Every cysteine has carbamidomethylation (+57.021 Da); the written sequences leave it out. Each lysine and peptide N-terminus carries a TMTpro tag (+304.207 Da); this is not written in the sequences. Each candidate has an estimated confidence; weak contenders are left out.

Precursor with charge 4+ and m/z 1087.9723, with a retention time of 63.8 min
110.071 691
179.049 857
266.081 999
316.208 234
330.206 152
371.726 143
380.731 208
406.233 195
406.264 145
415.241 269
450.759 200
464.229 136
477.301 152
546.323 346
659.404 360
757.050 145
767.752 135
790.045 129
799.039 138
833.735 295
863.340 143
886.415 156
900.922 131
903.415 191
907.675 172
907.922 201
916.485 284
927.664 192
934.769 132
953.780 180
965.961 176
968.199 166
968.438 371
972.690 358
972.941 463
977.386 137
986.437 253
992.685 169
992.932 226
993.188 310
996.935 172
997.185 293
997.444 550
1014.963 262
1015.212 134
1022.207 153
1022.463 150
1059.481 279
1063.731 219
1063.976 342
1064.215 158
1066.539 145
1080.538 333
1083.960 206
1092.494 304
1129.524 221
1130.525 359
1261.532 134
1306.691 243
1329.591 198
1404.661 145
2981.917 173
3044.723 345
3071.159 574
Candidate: TAS[+79.9663]LTSASSVDGSRPQPCAHSDSSEGMGQVNHTMEVSC (0.90)
Mods: phosphorylation on S3
Mass error: +3.2 ppm
Matched intensity: 34%
Backbone bonds with an ion: 11 of 37
Species: Mus musculus
Peak assignments: immonium H = 110.071 | y1 = 179.049 | y2 = 266.081 | b1 = 406.264 | b2 = 477.301 | b3-H3PO4 = 546.323 | b4-H3PO4 = 659.404 | b20(3+) = 799.039 | y7 = 863.340 | b16-H3PO4(2+) = 916.485 | y8 = 977.386 | b26(3+) = 986.437 | b19-H3PO4(2+) = 1080.538 | b19(2+) = 1129.524 | y11 = 1261.532 | b11-H3PO4 = 1306.691 | b11 = 1404.661

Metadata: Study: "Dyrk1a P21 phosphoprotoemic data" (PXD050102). Origin (species): Mus musculus. Sample conditions: material: whole brain; time: postnatal day 21; extract: phosphopeptide immunoaffinity enrichment. Enzymatic digestion was performed using trypsin. The instrument was Orbitrap Fusion, and the fragmentation method was HCD.